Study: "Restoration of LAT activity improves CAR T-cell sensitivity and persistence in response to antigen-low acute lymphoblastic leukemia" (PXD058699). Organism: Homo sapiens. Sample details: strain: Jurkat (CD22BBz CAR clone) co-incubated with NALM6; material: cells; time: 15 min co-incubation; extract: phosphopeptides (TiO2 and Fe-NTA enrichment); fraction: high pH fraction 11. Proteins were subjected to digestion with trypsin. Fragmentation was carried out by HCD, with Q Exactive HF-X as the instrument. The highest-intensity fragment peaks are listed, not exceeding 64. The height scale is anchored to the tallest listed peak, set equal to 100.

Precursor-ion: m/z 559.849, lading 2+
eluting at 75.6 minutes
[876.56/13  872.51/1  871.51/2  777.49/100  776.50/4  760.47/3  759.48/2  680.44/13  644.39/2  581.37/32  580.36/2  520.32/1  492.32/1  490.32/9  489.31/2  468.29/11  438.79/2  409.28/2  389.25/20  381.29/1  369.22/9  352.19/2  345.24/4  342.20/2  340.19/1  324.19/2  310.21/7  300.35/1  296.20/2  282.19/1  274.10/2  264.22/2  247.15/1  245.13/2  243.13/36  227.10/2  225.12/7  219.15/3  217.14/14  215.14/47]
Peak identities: 282.19 y2 +TR(+6) | 369.22 y3 +S | 468.29 y4 +V | 581.37 y5 +L | 680.44 y6 +V | 777.49 y7 +P | 389.25 y7 2+ | 876.56 y8 +V | 438.79 y8 2+ | 243.13 b2 +EI | 342.20 b3 +V | 352.19 y3-NH3 | 759.48 y7-H2O | 760.47 y7-NH3 | 225.12 b2-H2O | 324.19 b3-H2O | 520.32 b5-H2O | 215.14 a2 | 296.20 internal VPV | 310.21 internal IVP | 409.28 internal IVPV
Best hit: EIVPVLVSTR(+6)
Match probability: 0.99
PTMs: a heavy SILAC label on R10
Formula: C44[13C]6H89N13O15
Calculated monoisotopic mass: 1117.6802 Da
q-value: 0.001
Observed mass: 1117.683 Da